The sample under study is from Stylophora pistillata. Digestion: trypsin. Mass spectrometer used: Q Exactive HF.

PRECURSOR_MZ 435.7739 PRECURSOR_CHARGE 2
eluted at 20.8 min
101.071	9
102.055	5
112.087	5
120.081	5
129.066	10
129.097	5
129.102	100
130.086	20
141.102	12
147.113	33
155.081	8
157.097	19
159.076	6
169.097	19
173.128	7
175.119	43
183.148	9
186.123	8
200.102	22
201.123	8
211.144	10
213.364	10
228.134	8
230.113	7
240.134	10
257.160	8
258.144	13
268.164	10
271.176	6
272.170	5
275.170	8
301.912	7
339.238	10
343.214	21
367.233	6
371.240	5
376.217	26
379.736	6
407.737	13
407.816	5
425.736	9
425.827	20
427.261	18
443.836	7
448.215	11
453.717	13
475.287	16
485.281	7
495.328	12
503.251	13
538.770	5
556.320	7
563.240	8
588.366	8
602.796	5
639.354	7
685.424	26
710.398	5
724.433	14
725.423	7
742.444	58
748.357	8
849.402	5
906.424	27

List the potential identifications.
KGPLVTQK
Match probability: 99%

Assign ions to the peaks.
| m/z | ion |
|---|---|
| 101.071 | immonium Q |
| 129.102 | y(1)-18 |
| 130.086 | y(1)-17 |
| 147.113 | y(1) |
| 169.097 | b(2)-17 |
| 186.123 | b(2) |
| 257.160 | y(2)-18 |
| 258.144 | y(2)-17 |
| 268.164 | internal GPL |
| 275.170 | y(2) |
| 343.214 | y(6)^2+ |
| 367.233 | internal GPLV |
| 376.217 | y(3) |
| 427.261 | p-17^2+ |
| 475.287 | y(4) |
| 495.328 | b(5) |
| 588.366 | y(5) |
| 685.424 | y(6) |
| 724.433 | b(7) |
| 725.423 | y(7)-17 |
| 742.444 | y(7) |
Probably co-isolated: VGAAVGTGKDTGDR/3 at m/z 435.22, with b(2) 157.097, y(1) 175.119, b(3) 228.134, y(4) 448.215, y(5) 563.240, y(7) 748.357, y(8) 849.402, y(9) 906.424